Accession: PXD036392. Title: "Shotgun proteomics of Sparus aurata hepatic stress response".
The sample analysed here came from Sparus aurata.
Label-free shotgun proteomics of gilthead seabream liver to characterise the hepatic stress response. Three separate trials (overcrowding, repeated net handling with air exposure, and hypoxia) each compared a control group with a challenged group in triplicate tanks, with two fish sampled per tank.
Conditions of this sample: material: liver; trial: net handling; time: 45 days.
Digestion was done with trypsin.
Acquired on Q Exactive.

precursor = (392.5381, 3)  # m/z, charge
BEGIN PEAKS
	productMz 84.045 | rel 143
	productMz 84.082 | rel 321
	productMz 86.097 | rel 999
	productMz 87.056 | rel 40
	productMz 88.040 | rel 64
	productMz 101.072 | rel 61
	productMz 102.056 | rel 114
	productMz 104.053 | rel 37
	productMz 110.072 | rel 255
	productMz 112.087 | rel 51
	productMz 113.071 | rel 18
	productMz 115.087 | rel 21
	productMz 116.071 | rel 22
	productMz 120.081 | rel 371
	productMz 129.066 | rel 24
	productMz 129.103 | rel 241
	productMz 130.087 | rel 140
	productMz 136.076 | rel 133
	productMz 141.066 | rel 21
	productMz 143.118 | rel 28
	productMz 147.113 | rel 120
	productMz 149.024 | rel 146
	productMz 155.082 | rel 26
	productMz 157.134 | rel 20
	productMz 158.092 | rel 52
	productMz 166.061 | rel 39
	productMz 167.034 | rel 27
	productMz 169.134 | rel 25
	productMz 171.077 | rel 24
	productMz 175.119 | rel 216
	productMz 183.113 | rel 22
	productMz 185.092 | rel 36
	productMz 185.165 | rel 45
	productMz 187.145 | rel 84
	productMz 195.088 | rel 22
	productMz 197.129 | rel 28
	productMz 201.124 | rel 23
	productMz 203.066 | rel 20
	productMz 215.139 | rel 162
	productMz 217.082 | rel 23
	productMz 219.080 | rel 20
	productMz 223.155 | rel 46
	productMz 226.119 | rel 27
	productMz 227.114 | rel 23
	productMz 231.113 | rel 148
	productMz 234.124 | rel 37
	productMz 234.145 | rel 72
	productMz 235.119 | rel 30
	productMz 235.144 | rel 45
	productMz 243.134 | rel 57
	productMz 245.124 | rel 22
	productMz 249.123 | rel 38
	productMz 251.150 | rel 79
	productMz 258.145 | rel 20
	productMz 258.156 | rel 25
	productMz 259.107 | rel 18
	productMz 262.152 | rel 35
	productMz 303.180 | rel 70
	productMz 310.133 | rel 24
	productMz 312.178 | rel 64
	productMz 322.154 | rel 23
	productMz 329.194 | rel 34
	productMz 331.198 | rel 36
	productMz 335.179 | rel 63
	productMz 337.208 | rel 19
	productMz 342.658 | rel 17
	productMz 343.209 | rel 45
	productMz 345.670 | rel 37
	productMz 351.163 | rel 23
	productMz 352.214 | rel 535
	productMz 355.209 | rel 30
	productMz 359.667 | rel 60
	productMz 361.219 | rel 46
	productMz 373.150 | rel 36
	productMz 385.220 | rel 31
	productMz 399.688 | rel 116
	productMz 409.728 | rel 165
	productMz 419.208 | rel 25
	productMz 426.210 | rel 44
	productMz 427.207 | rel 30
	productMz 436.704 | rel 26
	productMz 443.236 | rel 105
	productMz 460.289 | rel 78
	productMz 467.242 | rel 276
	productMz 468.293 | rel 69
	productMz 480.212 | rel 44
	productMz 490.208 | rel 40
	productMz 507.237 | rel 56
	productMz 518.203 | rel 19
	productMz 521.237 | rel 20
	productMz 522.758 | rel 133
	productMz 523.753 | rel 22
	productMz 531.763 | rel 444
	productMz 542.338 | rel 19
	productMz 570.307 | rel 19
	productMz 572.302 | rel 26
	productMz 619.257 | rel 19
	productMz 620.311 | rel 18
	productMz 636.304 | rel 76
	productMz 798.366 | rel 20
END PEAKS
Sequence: LEDDSRVVSR, 99%
Elemental formula: C47H82N16O19
Monoisotopic mass: 1174.5942 Da
Precursor error: -1.5 ppm
Bond coverage: 8 of 9
Protein: malate synthase (ugl, A0A671VCU3)
Species: Sparus aurata
Fragment ions:
* 175.119 = y1
* 262.152 = y2
* 361.219 = y3
* 460.289 = y4
* 352.214 = y6++
* 409.728 = y7++
* 467.242 = y8++
* 531.763 = y9++
* 243.134 = b2
* 158.092 = y1-NH3
* 245.124 = y2-NH3
* 343.209 = y3-H2O
* 522.758 = y9-H2O++
* 798.366 = b7-NH3
* 399.688 = b7-NH3++
* 215.139 = a2
* 203.066 = int. DS
* 84.045 = E-H2O immonium
* 86.097 = L/I immonium
* 88.040 = D immonium
* 102.056 = E immonium
* 112.087 = R-NH3 immonium